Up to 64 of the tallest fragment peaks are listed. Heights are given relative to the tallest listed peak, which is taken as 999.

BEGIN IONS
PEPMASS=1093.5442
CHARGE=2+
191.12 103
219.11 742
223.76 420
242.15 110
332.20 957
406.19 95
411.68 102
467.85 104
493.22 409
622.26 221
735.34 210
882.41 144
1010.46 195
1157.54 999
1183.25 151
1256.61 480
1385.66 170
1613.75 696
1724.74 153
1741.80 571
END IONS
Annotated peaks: 406.19 y3, 493.22 y4, 622.26 y5, 735.34 y6, 882.41 y7, 1010.46 y8, 1157.54 y9, 1256.61 y10, 1385.66 y11, 1613.75 y13, 1741.80 y14, 219.11 b2, 332.20 b3, 1724.74 y14-17, 191.12 a2, 242.15 IQ internal
Sequence: FAIIQNNEVFQFLESAC[Carbamidomethyl]R - strong, 90%
PTMs: carbamidomethylation on C17 | Chemical formula: C98H148N26O29S | Matched intensity: 89% | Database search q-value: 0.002 | Species: Nitrososphaera viennensis | Neutral mass: 2185.074 Da

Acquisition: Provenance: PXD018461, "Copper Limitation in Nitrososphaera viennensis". The sample is from Nitrososphaera viennensis EN76. Sample details: strain: EN76; material: cells; treatment: copper limitation (TETA chelator); time: 13 days; extract: TRIzol protein extract. The protease here was trypsin. MS instrument: Q Exactive Plus. Peaks come from MaxQuant's processed lists, in which most multiply charged fragments are given as 1+.